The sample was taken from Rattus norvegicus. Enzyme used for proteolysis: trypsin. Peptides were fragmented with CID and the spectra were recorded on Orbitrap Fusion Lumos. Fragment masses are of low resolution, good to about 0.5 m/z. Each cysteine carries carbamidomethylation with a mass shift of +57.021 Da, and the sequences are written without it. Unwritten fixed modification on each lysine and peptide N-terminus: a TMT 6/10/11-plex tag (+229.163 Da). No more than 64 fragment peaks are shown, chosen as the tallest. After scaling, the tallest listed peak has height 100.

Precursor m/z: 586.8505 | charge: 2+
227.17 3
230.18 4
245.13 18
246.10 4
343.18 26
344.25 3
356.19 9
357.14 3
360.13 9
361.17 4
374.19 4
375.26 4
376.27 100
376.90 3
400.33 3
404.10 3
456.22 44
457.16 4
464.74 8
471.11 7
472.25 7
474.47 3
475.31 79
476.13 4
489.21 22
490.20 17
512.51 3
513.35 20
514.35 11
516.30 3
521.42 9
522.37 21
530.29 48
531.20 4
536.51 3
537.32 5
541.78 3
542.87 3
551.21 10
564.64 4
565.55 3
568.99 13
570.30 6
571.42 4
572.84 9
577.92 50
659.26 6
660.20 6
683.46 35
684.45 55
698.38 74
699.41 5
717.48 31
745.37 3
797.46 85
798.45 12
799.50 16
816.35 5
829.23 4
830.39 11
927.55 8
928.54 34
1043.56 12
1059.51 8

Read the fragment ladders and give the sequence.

Precursor record: m/z 586.8505 | charge 2+ | neutral mass 1171.686 Da.

y series, read from the C-terminus, starting from water plus a proton (19.018):
y 489.21: +470.19 = a gap that may be K(+229.16) + L/I (this step gives no order)
y 717.48: +228.27 = a gap that may be D + L/I, or E + V, or M + P, or N + N (this step gives no order)
y 830.39: +112.91 = L/I
From the final y ion to the full peptide (MH+): 342.30 = L/I with the terminal +229.16

Start at 1.007 (a proton) and follow the b series from the N-terminus:
b1 343.18: +342.17 = L/I with the terminal +229.16
b2 456.22: +113.04 = L/I
b3 513.35: +57.13 = G
b4 570.30: +56.95 = G
b5 684.45: +114.15 = N
b6 798.45: +114.00 = N
Subtracting water and the last b ion from MH+: 356.23 = residues not identified by this step

That gives LLGGNN[356.23 Da]; these steps do not settle the rest. I and L are not distinguished.

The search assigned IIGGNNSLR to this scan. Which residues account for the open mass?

SLR weighs 356.217, for the gap of 356.23.
Calculated mass 1171.688 Da; observed 1171.686 Da.

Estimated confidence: near certain
Peak assignments: 245.13 = y4 2+ | 343.18 = b1 | 456.22 = b2 | 457.16 = b2 iso1 | 472.25 = y4-NH3 | 489.21 = y4 | 513.35 = b3 | 570.30 = b4 | 577.92 = parent-H2O 2+ | 684.45 = b5 | 717.48 = y7 | 798.45 = b6 | 830.39 = y8